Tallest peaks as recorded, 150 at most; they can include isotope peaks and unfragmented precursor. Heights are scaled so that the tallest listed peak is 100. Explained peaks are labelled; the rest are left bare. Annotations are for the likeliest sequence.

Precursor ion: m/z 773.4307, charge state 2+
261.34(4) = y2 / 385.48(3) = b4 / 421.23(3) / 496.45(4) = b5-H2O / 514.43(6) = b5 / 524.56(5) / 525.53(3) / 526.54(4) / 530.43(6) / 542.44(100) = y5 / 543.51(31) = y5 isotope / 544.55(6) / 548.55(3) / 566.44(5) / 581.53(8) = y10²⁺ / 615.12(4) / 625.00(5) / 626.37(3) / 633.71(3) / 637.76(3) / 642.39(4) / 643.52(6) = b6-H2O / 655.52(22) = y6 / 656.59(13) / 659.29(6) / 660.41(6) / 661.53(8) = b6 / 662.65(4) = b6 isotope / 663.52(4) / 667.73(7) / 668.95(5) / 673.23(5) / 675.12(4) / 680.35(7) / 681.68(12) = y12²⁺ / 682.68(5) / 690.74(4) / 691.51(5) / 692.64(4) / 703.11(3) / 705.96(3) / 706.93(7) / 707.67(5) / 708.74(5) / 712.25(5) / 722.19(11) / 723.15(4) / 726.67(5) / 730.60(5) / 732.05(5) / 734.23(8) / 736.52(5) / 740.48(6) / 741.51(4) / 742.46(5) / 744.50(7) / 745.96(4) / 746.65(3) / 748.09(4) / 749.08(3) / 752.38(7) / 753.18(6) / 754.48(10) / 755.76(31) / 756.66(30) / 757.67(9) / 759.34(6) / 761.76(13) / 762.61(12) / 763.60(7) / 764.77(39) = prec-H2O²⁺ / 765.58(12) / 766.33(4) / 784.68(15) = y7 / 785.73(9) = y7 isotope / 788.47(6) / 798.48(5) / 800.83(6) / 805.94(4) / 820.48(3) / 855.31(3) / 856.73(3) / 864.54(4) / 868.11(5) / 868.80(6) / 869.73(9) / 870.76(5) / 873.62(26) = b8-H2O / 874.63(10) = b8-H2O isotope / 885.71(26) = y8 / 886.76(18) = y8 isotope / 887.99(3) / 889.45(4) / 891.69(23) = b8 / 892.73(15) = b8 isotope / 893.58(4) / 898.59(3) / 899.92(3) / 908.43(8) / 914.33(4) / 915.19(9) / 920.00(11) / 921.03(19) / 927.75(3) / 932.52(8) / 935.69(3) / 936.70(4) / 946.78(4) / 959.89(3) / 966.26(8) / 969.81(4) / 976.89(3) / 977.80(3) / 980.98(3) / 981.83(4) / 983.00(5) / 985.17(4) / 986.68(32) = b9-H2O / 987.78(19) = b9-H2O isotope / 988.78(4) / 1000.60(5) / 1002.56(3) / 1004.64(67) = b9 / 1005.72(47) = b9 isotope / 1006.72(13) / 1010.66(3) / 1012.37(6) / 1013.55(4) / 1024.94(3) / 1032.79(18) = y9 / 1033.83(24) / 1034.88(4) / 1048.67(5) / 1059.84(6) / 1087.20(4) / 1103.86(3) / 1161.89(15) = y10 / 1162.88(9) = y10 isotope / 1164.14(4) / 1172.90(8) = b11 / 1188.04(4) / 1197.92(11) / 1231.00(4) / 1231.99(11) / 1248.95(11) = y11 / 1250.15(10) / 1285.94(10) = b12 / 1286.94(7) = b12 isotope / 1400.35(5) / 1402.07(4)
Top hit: ALLSEFTEIPALNK, probability 99%
Modified residues: none | Molecular formula: C71H116N16O22 | Mass error: +1.2 ppm | Intensity explained: 47% | Cleavages seen: 10 of 13 | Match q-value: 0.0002 | Residues whose order the peaks leave open: A1-L2, P10-A11, N13-K14

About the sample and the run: Sample organism: Selaginella moellendorffii. Experimental condition: run type: fraction series; material: green tissue; extract: native protein extract, size exclusion chromatography; fraction: SEC fraction 03. For digestion, trypsin was used. Instrument: Orbitrap Fusion Lumos. MS2 resolution: low (0.5 m/z tolerance).